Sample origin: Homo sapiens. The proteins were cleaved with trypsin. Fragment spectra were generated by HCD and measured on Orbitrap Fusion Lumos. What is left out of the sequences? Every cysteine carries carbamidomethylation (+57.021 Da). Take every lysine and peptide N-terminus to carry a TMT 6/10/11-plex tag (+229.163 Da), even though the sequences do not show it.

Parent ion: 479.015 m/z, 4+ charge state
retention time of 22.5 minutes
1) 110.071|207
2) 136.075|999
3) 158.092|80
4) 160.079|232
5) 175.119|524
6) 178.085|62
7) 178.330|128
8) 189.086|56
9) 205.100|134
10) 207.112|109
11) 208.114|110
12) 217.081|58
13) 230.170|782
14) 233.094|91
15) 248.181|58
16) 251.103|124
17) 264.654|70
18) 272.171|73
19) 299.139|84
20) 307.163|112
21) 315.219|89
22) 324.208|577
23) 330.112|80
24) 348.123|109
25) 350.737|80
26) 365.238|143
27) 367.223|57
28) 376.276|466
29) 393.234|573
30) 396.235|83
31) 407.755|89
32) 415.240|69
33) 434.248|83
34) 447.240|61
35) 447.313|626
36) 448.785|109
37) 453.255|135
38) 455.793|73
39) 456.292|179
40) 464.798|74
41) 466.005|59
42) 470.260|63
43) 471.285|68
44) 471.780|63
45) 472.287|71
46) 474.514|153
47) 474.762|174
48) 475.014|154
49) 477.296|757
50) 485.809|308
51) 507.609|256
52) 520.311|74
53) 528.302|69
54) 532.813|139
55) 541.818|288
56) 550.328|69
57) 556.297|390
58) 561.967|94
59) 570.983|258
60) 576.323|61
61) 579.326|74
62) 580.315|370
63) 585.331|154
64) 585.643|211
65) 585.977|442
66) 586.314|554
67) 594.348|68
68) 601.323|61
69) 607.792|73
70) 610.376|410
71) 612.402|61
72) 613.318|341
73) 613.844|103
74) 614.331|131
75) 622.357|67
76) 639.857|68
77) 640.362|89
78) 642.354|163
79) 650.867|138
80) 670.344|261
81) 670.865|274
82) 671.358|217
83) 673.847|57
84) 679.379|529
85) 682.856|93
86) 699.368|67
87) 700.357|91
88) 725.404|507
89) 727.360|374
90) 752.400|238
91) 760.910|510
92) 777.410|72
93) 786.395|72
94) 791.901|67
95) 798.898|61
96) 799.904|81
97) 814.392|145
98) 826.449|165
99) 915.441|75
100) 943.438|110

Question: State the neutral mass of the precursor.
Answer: With 1.00728 as the proton mass, (m/z − 1.00728) × 4 = 1912.031 Da.

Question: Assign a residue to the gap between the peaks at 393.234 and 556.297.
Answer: They sit 163.063 apart, and that matches tyrosine (Y) (residue mass 163.063).

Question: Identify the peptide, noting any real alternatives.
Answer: YYGGGSEGGRAPKR (99%)

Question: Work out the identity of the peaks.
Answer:
- imm. Y, 136.075
- y1-NH3+, 158.092
- y1+, 175.119
- internal SE-CO, 189.086
- internal SE, 217.081
- intact tag, 230.170
- y3++, 315.219
- y7+++, 324.208
- y4++, 350.737
- a1+, 365.238
- y8+++, 367.223
- b1+, 393.234
- y9+++, 396.235
- y10+++, 415.240
- y11+++, 434.248
- y6-NH3++, 448.785
- y12+++, 453.255
- precursor-H2O++++, 474.514
- precursor-NH3++++, 474.762
- precursor-NH3++++ 13C, 475.014
- y7-NH3++, 477.296
- y7++, 485.809
- y13+++, 507.609
- a2+, 528.302
- y8-NH3++, 541.818
- y8++, 550.328
- b2+, 556.297
- b13+++, 580.315
- y3-NH3+, 612.402
- b3+, 613.318
- y10-NH3++, 613.844
- y10++, 622.357
- y11-NH3++, 642.354
- y11++, 650.867
- b4+, 670.344
- y12-NH3++, 670.865
- y12++, 679.379
- a5+, 699.368
- b5+, 727.360
- y13-NH3++, 752.400
- y13++, 760.910
- a6+, 786.395
- b6+, 814.392
- a7+, 915.441
- b7+, 943.438